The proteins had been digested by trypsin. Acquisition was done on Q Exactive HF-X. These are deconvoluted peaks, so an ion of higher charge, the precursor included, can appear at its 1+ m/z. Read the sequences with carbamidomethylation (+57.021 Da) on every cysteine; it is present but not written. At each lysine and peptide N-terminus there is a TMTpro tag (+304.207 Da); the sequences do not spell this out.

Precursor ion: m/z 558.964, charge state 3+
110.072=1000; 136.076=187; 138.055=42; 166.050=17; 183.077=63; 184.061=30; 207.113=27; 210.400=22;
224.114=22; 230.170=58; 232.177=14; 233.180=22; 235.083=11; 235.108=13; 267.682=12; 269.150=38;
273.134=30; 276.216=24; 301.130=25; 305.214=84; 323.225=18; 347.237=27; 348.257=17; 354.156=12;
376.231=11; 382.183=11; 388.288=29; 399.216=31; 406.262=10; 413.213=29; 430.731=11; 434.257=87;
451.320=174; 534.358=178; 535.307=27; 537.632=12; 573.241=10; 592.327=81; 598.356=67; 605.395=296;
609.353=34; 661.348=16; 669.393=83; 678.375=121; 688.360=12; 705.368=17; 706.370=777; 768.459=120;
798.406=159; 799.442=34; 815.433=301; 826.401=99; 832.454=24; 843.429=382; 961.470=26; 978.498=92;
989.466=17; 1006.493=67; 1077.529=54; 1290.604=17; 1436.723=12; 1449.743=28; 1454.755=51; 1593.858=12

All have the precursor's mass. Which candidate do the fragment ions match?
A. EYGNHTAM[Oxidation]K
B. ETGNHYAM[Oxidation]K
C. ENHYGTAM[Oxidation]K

The answer is B, ETGNHYAM[Oxidation]K.

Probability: 99%
Annotation: immonium H (110.072) | immonium Y (136.076) | int(YA-CO) (207.113) | int(YA) (235.108) | int(HY-CO) (273.134) | int(HY) (301.130) | cleaved tag (305.214) | a1+ (406.262) | b5-H2O++ (413.213) | b1+ (434.257) | y1+ (451.320) | y2-CH4SO+ (534.358) | b2+ (535.307) | p-CH4SO+++ (537.632) | b3+ (592.327) | y2+ (598.356) | y3-CH4SO+ (605.395) | y3+ (669.393) | a4+ (678.375) | b4-H2O+ (688.360) | b4+ (706.370) | y4-CH4SO+ (768.459) | y4-NH3+ (815.433) | b5-NH3+ (826.401) | y4+ (832.454) | b5+ (843.429) | a6+ (978.498) | b6-NH3+ (989.466) | b6+ (1006.493) | b7+ (1077.529)